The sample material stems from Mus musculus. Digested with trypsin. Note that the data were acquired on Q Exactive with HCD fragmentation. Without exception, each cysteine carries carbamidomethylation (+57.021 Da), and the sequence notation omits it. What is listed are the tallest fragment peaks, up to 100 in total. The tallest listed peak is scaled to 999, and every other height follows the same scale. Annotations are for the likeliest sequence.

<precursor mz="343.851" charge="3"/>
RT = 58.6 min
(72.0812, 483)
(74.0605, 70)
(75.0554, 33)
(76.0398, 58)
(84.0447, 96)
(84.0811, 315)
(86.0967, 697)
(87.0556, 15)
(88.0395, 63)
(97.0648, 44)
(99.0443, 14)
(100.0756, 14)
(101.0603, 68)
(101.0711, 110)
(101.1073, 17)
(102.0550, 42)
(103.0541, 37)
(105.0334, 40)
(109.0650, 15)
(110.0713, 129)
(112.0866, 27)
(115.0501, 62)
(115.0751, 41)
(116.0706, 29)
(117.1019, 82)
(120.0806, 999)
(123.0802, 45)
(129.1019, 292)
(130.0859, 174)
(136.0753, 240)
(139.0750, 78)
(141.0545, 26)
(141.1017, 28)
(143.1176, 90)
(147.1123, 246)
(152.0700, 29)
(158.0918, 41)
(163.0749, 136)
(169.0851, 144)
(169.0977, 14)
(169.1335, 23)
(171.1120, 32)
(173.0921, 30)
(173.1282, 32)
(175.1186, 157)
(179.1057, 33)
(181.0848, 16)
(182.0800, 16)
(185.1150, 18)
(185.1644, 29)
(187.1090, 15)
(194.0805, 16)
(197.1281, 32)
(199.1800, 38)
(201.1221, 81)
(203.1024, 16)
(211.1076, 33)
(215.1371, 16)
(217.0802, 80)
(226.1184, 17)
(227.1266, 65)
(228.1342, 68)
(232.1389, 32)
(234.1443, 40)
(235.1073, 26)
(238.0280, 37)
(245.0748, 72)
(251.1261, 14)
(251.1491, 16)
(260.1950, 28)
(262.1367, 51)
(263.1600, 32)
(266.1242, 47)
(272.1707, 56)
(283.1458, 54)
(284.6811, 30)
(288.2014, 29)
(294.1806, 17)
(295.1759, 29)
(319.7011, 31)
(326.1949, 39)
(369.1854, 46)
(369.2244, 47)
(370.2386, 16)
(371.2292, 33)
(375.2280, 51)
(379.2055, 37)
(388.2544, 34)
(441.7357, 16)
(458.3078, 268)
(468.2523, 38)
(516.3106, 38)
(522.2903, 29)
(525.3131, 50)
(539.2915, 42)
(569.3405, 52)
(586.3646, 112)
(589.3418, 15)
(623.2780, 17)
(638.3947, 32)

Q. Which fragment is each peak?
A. 120.0806 [Imm-F], 86.0967 [Imm-L/I], 84.0811 [Imm-K-NH3], 129.1019 [y1-H2O], 147.1123 [y1], 130.0859 [y1-NH3], 110.0713 [Imm-H], 101.0711 [Imm-Q], 84.0447 [Imm-E-H2O], 74.0605 [y1^2], 88.0395 [Imm-D], 525.3131 [y4], 102.0550 [Imm-E], 379.2055 [internal LHQ], 388.2544 [y3], 371.2292 [y3-NH3], 263.1600 [y4^2], 638.3947 [y5], 319.7011 [y5^2], 260.1950 [y2], 235.1073 [a2], 101.1073 [Imm-K], 441.7357 [y7^2]

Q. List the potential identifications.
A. FDELHQLK, confident

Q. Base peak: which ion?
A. The peak at m/z 120.0806 belongs to Imm-F, i.e. the immonium ion of phenylalanine.

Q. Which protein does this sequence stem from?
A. Disks large-associated protein 1 (Dlgap1, Q9D415), residues 903 to 910 (not unique: other genes encoding it, 1).

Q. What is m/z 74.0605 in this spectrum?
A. mz=74.0605; ion=y1^2; description=the last residue (K), charge 2+

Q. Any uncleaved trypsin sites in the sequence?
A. None.